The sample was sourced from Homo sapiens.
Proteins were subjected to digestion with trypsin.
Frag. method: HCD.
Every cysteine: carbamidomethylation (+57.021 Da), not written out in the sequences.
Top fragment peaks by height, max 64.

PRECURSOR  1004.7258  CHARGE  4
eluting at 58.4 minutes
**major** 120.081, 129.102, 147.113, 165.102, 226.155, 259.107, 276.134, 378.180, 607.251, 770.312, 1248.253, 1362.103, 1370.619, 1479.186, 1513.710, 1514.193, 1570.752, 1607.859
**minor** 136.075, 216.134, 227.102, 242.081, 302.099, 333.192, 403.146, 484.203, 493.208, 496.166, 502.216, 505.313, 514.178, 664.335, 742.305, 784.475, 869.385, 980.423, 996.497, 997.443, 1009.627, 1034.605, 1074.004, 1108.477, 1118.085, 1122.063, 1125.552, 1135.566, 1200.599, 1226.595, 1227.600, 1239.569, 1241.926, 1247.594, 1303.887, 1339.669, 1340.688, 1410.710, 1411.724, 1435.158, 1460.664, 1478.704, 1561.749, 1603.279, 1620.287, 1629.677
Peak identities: 147.113 [y(1)+] | 378.180 [y(3)+] | 493.208 [y(4)+] | 607.251 [y(5)+] | 770.312 [y(6)+] | 869.385 [y(7)+] | 997.443 [y(8)+] | 1074.004 [y(18)++] | 1370.619 [y(23)++] | 1513.710 [y(26)++] | 276.134 [b(2)+] | 129.102 [y(1)-H2O+] | 980.423 [y(8)-NH3+] | 1108.477 [y(9)-H2O+] | 1362.103 [y(23)-NH3++] | 259.107 [b(2)-NH3+] | 302.099 [internal GED] | 403.146 [internal GEDT] | 120.081 [imm. F] | 136.075 [imm. Y]
Suggested sequence: FQGEDTVVIASKPYAFDRVFQSSTSQEQVYNDCAK isolated at M+1 (fair, 80%); alternatively FQGEDTVVIASKPYAFDRVFQ(deam)SSTSQEQVYNDCAK (speculative, 10%)
Source protein: Kinesin-1 heavy chain (KIF5B, P33176)